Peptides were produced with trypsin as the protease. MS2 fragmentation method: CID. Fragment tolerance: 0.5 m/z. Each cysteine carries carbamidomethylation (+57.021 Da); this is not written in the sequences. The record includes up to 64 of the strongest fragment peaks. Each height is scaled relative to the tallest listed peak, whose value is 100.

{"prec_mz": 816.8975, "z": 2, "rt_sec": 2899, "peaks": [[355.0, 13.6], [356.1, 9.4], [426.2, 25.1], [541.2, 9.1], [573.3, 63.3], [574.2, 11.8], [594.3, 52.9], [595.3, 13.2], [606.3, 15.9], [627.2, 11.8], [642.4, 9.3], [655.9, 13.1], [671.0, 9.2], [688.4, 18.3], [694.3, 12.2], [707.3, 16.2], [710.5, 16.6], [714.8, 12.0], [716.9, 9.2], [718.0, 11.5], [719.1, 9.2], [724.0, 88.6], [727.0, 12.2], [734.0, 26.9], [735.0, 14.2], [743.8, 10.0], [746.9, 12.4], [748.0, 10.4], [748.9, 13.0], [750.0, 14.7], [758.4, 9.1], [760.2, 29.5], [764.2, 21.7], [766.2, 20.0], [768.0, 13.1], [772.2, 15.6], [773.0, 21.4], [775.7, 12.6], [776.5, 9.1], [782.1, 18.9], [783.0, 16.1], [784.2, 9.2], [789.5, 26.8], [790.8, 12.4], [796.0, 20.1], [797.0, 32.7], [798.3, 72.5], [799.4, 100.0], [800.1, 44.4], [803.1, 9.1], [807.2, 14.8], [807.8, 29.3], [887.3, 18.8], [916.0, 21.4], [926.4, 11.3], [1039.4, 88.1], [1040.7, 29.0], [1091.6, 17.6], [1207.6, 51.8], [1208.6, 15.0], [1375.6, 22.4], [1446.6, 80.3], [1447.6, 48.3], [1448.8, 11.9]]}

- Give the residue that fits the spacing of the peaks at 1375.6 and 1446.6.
  Observed 71.0, residue mass 71.0, matched to alanine (A).

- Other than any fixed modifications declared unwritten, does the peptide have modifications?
  Nope.

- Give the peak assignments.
  y5+ at 426.2, y7+ at 594.3, y8+ at 707.3, b9+ at 926.4, b10+ at 1039.4, b12+ at 1207.6, b14+ at 1375.6, b14++ at 688.4, b15+ at 1446.6, b15++ at 724.0, prec-H2O++ at 807.8, y7+ isotope at 595.3, b12+ isotope at 1208.6, b15+ isotope at 1447.6

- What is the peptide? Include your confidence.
  DTEGEHVTGLPAPAAPA, very strong, 99%

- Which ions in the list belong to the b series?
  b9, b10, b12, b14 and b15.

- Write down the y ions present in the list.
  y5, y7 and y8.

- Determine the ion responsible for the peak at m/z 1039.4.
  The ion at m/z 1039.4 is b10+, corresponding to the first 10 residues (DTEGEHVTGL), charge 1+.